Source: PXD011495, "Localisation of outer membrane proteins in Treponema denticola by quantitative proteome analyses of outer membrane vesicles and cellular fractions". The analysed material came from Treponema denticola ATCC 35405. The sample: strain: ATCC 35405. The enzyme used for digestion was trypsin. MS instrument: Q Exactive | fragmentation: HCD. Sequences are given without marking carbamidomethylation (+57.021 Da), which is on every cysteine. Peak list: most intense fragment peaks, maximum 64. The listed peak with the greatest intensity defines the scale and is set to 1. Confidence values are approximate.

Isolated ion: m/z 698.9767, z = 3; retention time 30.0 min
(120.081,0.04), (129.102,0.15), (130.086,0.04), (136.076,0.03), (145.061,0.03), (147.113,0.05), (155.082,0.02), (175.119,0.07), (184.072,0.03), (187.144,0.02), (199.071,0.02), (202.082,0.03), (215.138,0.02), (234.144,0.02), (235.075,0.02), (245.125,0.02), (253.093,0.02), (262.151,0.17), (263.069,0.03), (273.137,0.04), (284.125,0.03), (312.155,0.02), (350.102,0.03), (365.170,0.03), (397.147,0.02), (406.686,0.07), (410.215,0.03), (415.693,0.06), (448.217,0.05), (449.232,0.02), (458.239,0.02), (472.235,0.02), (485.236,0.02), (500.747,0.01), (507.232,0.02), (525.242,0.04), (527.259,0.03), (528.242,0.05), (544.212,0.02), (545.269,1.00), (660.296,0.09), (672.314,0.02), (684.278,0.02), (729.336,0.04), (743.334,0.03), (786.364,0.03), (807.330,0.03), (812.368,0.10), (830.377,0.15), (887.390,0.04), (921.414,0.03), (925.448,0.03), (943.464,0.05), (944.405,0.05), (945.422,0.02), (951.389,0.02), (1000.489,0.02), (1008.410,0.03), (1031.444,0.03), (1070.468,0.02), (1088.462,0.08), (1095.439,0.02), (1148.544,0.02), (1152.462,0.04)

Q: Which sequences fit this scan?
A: KGSHDFGTIGSGGSM(ox)DPGESR
Probability: 99%

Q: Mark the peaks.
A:
120.081 → imm(F)
145.061 → internal-GS
155.082 → internal-PG
175.119 → y1
184.072 → internal-GSG-H2O
187.144 → internal-TI-CO
202.082 → internal-GSG
215.138 → internal-TI
235.075 → internal-SM(ox)
245.125 → y2-NH3
253.093 → internal-HD
262.151 → y2
263.069 → internal-M(ox)D
273.137 → y5^2
284.125 → internal-PGE
350.102 → internal-SM(ox)D
365.170 → b7^2
397.147 → internal-GSHD
406.686 → b8-H2O^2
410.215 → b4
415.693 → b8^2
448.217 → y4
472.235 → b9^2
500.747 → b10^2
507.232 → b5-H2O
525.242 → b5
527.259 → y5-H2O
528.242 → y5-NH3
545.269 → y5
660.296 → y6
672.314 → b6
729.336 → b7
743.334 → y7-CH4SO
807.330 → y7
812.368 → b8-H2O
830.377 → b8
887.390 → y9-CH4SO
925.448 → b9-H2O
943.464 → b9
944.405 → y10-CH4SO
951.389 → y9
1000.489 → b10
1008.410 → y10
1031.444 → y11-CH4SO
1088.462 → y12-CH4SO
1095.439 → y11
1152.462 → y12